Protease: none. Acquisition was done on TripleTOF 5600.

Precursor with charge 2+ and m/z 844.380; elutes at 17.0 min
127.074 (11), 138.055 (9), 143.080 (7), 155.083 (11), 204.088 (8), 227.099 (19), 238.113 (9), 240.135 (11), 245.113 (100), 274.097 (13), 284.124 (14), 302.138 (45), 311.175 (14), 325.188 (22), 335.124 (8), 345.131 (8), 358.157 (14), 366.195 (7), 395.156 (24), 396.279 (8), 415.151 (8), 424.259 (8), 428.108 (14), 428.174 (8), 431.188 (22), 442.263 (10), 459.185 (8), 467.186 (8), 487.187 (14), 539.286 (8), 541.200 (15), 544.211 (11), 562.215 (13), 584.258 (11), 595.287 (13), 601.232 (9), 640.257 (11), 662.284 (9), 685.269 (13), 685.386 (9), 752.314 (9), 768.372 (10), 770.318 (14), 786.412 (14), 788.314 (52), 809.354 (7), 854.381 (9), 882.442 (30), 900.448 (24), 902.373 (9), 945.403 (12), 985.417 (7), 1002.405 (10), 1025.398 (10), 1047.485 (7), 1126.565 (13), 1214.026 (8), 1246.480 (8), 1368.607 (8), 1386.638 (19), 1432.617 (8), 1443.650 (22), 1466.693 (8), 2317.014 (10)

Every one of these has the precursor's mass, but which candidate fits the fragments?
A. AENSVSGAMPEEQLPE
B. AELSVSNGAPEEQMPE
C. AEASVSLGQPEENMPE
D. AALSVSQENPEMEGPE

D - AALSVSQENPEMEGPE.

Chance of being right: 99%
Explained peaks:
ion	m/z
b2	143.08
GP internal	155.08
y2-18	227.10
y2	245.11
y3-18	284.12
y3	302.14
b4-18	325.19
b5-18	424.26
y4	431.19
b5	442.26
SQEN internal	459.19
PEME internal	487.19
y5-18	544.21
y5	562.22
b8-18	768.37
y7-18	770.32
b8	786.41
y7	788.31
b9-18	882.44
b9	900.45
y8	902.37
b11	1126.57
y11	1246.48
b13-18	1368.61
b13	1386.64
y13	1432.62
b14	1443.65